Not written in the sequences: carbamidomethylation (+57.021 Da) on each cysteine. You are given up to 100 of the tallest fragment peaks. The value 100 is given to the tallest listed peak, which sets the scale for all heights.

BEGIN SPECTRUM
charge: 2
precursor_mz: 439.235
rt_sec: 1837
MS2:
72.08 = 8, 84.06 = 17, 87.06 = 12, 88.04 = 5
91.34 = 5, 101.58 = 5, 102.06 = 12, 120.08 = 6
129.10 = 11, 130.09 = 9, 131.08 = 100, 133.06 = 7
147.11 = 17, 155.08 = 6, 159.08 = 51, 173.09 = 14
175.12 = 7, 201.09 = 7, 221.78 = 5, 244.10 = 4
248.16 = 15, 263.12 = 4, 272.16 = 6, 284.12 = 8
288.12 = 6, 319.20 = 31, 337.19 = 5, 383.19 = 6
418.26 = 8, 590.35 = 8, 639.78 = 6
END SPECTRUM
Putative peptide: SAEATVATK - firm, 99%
Formula: C36H64N10O15; Matched intensity: 74%; Cleavages seen: 6 of 8; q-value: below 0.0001; Protein match: Cytoskeleton protein RodZ (rodZ, Q8DMX7); Position in protein: 227-235; Precursor neutral mass: 876.455 Da; Order not shown by the fragments: S1-A2, A4-T5
Fragment annotation:
72.08: V immonium
102.06: E immonium
129.10: y1-H2O+
130.09: y1-NH3+
131.08: a2+
147.11: y1+
155.08: AT-H2O internal
159.08: b2+
173.09: AT internal
201.09: AE internal
248.16: y2+
272.16: ATV internal
319.20: y3+
418.26: y4+
590.35: y6+

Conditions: Species listed for the study: Streptococcus pneumoniae TIGR4 and Streptococcus pneumoniae D39. The digest was prepared with trypsin. What were the spectra measured on? Q Exactive HF.